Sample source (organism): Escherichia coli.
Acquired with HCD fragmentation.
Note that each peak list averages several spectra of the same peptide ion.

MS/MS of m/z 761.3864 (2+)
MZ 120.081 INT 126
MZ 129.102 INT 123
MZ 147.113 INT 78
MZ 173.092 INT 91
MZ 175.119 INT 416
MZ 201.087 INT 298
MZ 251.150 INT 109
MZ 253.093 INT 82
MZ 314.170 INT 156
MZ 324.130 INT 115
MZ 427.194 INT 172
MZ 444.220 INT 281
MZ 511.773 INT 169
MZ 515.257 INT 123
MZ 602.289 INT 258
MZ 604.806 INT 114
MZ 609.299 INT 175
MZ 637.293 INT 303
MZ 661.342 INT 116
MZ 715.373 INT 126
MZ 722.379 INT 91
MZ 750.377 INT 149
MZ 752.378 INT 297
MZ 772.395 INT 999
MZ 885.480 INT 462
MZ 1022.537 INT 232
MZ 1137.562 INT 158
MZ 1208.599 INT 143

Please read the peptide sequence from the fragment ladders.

The 2+ precursor at m/z 761.3864 corresponds to a neutral mass of 1520.758 Da.

The y series goes from the C-terminus, and its starting value is water plus a proton (19.018):
y1 175.119: +156.101 = R
y(n) 444.220: +269.101 = residues left unassigned
y(n) 515.257: +71.037 = A
y(n) 602.289: +87.032 = S
y(n) 715.373: +113.084 = L/I
y(n) 772.395: +57.022 = G
y(n) 885.480: +113.085 = L/I
y(n) 1022.537: +137.057 = H
y(n) 1137.562: +115.025 = D
y(n) 1208.599: +71.037 = A
Whole peptide (MH+) minus the last y ion: 313.17 = residues left unassigned

Starting from a proton (1.007), the b series reads from the N-terminus:
b2 201.087: +200.080 = a gap (could be A + E, or C + P, in either order)
b3 314.170: +113.083 = L/I
b(n) 637.293: +323.123 = a gap (could be H + W, in either order)
b(n) 750.377: +113.084 = L/I

Putting the steps together: {200.080}LADHLGLSA{269.101}R. This is not a full sequence. I and L are not distinguished.

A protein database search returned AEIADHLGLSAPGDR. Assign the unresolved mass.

- AE: calculated 200.080, observed 200.080
- PGD: calculated 269.101, observed 269.101
Peptide mass: 1520.758 Da (calculated).

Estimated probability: 99%
Assignments:
mz,ion
173.09,a2
175.12,y1
201.09,b2
251.15,int(HL)
253.09,int(DH)
314.17,b3
324.13,int(ADH)
427.19,y4-NH3
444.22,y4
511.77,y10++
515.26,y5
602.29,y6
604.81,y12++
609.30,a6
637.29,b6
661.34,y13++
715.37,y7
722.38,a7
750.38,b7
752.38,precursor-H2O++
772.40,y8
885.48,y9
1022.54,y10
1137.56,y11
1208.60,y12